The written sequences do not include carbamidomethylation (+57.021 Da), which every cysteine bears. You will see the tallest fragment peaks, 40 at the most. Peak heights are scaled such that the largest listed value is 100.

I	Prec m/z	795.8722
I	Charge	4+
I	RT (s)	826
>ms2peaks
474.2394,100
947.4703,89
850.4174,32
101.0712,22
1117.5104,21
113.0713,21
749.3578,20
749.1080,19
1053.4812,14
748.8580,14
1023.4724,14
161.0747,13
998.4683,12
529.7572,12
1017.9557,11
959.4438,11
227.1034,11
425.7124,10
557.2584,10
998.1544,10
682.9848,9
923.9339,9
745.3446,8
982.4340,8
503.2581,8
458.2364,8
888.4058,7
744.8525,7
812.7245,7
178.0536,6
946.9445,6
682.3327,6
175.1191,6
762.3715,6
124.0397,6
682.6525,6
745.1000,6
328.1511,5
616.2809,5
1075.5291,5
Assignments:
mz,ion
175.12,y1+
458.24,y4+
682.33,y6+
850.42,y8+
425.71,y8++
947.47,y9+
474.24,y9++
1075.53,y10+
812.72,y24+++
748.86,y29++++
982.43,b19++
1017.96,b20++
1053.48,b21++
1117.51,b22++
529.76,y10-NH3++
161.07,a2+
227.10,int(PE)
328.15,int(PET)
557.26,int(PETTQ)
101.07,Imm-Q
749.11,y29++++ M+1
749.36,y29++++ M+2
Peptide candidates:
1. GMPETTQPDKQCGQVAAAAAAQPPASHGPER, carrying a sodium ion in place of a proton (+21.982 Da) at an undetermined site (40%)
Precursor neutral mass: 3179.460 Da

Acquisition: The sample was taken from Homo sapiens. The study asks which BAG3 residues are phosphorylated by CaMKII, a kinase activated during proteasome inhibition. FLAG-tagged BAG3 was co-expressed in HEK293 cells with an empty Myc vector or with CaMKIIβ or CaMKIIδ (D-S) Myc constructs. BAG3 was then immunopurified and its phosphosites were mapped by LC-MS/MS. Recorded for this sample: strain: HEK293; material: cells; genotype: BAG3-FLAG + CaMKIIβ(D-S)-Myc overexpression; extract: anti-FLAG immunoprecipitate, BAG3 gel band, trypsin digest. Cleaved with trypsin. The peptide ions were fragmented by HCD; the mass spectrometer was Q Exactive.